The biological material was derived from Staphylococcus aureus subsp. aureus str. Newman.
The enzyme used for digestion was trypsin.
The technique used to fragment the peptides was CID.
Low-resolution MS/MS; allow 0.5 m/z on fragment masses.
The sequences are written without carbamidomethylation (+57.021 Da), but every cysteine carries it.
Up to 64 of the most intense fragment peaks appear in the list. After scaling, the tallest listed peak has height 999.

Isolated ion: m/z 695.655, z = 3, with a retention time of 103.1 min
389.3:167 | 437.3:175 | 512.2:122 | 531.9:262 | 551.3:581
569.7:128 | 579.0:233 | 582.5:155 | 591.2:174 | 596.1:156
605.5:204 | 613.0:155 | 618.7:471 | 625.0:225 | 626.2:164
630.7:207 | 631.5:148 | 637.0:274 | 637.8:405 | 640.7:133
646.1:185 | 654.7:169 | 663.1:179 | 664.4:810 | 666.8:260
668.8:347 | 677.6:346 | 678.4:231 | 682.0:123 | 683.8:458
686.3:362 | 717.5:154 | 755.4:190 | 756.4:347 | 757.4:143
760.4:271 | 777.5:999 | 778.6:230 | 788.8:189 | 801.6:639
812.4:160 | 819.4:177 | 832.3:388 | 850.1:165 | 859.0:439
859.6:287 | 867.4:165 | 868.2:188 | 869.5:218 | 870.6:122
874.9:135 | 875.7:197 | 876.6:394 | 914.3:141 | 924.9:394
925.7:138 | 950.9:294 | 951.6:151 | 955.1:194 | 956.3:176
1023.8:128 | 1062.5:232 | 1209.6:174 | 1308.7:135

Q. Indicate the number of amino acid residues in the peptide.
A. The peptide has 18 residues.

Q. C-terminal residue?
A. Arginine, symbol R.

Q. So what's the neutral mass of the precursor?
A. From (m/z − 1.00728) × 3 we get 2083.943 Da.

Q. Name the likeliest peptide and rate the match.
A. SSGHDGFMQDFVLLNHDR[+10.0083]
ID confidence: 0.99

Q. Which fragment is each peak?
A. 389.3 is y6++ | 437.3 is y3 | 531.9 is b10++ | 551.3 is y4 | 605.5 is b11++ | 618.7 is y15+++ | 637.8 is y16+++ | 664.4 is y5 | 760.4 is y6-NH3 | 777.5 is y6 | 778.6 is y6 isotope | 801.6 is y13++ | 819.4 is b8 | 859.0 is y14++ | 876.6 is y7 | 950.9 is b17++ | 1023.8 is y8 | 1062.5 is b10 | 1209.6 is b11 | 1308.7 is b12